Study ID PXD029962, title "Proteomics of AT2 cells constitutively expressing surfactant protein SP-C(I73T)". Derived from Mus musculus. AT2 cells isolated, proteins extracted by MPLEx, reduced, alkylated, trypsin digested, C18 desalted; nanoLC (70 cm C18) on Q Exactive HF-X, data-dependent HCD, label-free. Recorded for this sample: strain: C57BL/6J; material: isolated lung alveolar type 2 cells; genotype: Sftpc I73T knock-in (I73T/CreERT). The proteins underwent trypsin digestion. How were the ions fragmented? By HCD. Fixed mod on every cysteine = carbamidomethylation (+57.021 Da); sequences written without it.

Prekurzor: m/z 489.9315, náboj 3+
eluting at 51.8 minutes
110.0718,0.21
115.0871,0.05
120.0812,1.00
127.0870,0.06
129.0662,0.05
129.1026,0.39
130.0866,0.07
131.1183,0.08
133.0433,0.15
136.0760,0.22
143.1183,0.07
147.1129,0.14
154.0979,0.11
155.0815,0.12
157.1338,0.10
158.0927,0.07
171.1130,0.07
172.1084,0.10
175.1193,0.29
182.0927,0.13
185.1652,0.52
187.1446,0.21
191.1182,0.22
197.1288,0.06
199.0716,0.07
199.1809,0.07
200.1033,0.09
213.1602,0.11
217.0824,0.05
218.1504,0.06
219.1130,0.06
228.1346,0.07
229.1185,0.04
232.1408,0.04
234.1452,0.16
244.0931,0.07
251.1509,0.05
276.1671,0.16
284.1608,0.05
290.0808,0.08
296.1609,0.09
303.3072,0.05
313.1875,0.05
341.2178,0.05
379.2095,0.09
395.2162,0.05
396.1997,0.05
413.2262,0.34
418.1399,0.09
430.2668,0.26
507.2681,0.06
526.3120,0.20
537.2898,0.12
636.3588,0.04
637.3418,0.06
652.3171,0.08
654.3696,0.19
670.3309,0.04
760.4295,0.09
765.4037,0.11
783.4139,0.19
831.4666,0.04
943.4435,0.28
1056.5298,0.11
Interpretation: LVQALCEQIHTR (prob. 99%)
Mods: only the fixed ones
Mass error: +4.3 ppm
Matched intensity: 40%
Source protein: Dynein light chain Tctex-type 4 (Dynlt4, Q8CDY7)
Location: 146-157
Neutral mass: 1466.773 Da
Residues whose order the peaks leave open: L1-V2
Peak labels:
185.1652,a2
413.2262,y3
175.1193,y1
943.4435,y7
110.0718,imm(H)
526.3120,y4
654.3696,y5
783.4139,y6
276.1671,y2
133.0433,imm(C(cam))
765.4037,y6-H2O
213.1602,b2
1056.5298,y8
379.2095,internal QIH
418.1399,internal CEQ
158.0927,y1-NH3
637.3418,y5-NH3
395.2162,y3-H2O
396.1997,y3-NH3
341.2178,b3
313.1875,internal QAL
636.3588,y5-H2O